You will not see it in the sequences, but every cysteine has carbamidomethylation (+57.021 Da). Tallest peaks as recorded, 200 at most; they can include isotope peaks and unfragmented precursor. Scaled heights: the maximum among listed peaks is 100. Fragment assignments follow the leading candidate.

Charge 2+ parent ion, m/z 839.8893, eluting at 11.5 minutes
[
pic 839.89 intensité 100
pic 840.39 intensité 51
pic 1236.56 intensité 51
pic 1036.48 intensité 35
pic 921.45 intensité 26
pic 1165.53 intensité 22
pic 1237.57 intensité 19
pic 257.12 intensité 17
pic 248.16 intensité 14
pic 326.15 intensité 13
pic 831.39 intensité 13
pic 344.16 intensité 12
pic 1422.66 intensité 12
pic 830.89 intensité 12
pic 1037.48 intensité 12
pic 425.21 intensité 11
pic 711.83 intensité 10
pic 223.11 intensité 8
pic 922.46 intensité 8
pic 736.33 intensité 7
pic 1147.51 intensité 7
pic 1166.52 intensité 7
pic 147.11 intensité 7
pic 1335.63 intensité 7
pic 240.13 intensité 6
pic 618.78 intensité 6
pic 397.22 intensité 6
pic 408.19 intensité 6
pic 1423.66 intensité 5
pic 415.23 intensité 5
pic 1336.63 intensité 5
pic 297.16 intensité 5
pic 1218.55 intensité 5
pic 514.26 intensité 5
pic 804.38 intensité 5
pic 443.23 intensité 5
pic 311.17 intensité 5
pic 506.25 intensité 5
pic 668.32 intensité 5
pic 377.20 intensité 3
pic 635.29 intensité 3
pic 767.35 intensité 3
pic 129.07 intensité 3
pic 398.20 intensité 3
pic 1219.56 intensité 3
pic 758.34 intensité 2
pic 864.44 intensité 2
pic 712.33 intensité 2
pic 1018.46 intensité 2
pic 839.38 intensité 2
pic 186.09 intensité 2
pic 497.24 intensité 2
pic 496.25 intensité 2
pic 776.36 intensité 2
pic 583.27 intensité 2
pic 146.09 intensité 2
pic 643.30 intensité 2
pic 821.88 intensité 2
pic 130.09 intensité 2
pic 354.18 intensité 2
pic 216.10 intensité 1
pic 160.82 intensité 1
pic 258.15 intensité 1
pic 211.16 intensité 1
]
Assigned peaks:
y1 +K 147.11
y2 +T 248.16
y3 +E 377.20
y4 +E 506.25
y5 +E 635.29
y6 +T 736.33
y7 +K 864.44
y8 +G 921.45
y9 +D 1036.48
y10 +E 1165.53
y11 +A 1236.56
y11++ 618.78
y12 +V 1335.63
y12++ 668.32
y13 +S 1422.66
y13++ 711.83
y15++ +GQ 804.38
b2 +AG 129.07
b3 +Q 257.12
b4 +S 344.16
b5 +V 443.23
b6 +A 514.26
b7 +E 643.30
b8 +D 758.34
y1-NH3 130.09
y9-H2O 1018.46
y10-H2O 1147.51
y11-H2O 1218.55
y14-NH3++ 767.35
b4-H2O 326.15
b5-H2O 425.21
b6-H2O 496.25
b6-NH3 497.24
a5 415.23
precursor-H2O++ 830.89
precursor++ 839.89
int GQ 186.09
int QS 216.10
y13++ M+1 712.33
precursor-H2O++ M+1 831.39
precursor++ M+1 840.39
y8 M+1 922.46
y9 M+1 1037.48
y10 M+1 1166.52
y11-H2O M+1 1219.56
y11 M+1 1237.57
y12 M+1 1336.63
y13 M+1 1423.66
Best hit: AGQSVAEDGKTEEETK
Posterior probability: 99%
Competing matches: none
Formula: C67H111N19O31; Calculated monoisotopic mass: 1677.7693 Da; Precursor mass error: -3.1 ppm; Intensity explained: 91%; Source protein: Trigger factor (tig, A0ABX6EFC3); Location: 333-348; Observed mass: 1677.764 Da; Order not fixed by the main ion series: none

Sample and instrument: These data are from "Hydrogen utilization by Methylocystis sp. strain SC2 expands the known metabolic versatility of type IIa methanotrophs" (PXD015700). The sample was sourced from Methylocystis hydrogenophila. Experimental condition: strain: SC2; material: cells. Protein digestion was performed with trypsin. MS used: Q Exactive.